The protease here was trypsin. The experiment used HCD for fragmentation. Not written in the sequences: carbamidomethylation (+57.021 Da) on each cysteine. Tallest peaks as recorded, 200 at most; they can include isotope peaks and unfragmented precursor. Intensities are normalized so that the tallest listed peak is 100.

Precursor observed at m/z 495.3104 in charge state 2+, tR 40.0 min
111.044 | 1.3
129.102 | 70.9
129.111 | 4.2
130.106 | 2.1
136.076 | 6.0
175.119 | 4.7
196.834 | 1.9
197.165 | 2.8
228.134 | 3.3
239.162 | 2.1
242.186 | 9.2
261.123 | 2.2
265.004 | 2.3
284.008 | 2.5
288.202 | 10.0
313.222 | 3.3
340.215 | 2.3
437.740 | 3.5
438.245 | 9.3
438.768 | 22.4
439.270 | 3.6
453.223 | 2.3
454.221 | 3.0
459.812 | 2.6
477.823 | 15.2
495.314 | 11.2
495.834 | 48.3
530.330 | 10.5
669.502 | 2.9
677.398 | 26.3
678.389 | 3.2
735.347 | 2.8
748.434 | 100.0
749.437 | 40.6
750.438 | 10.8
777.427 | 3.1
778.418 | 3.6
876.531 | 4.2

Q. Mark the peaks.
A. 175.119: y1, 288.202: y2, 530.330: y4, 677.398: y5, 748.434: y6, 876.531: y7, 438.768: y7(2+), 242.186: b2, 313.222: b3, 439.270: y7(2+) iso1, 749.437: y6 iso1, 750.438: y6 iso2

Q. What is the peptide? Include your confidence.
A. LKAFLELR (99%)

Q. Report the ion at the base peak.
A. The peak at m/z 748.434 is assigned to y6, which represents the last 6 residues (AFLELR), charge 1+.

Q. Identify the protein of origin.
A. Transmembrane protein 168 (TMEM168, Q9H0V1), residues 481 to 488.

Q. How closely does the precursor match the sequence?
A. With a calculated m/z of 495.3108, the error comes to -0.7 ppm.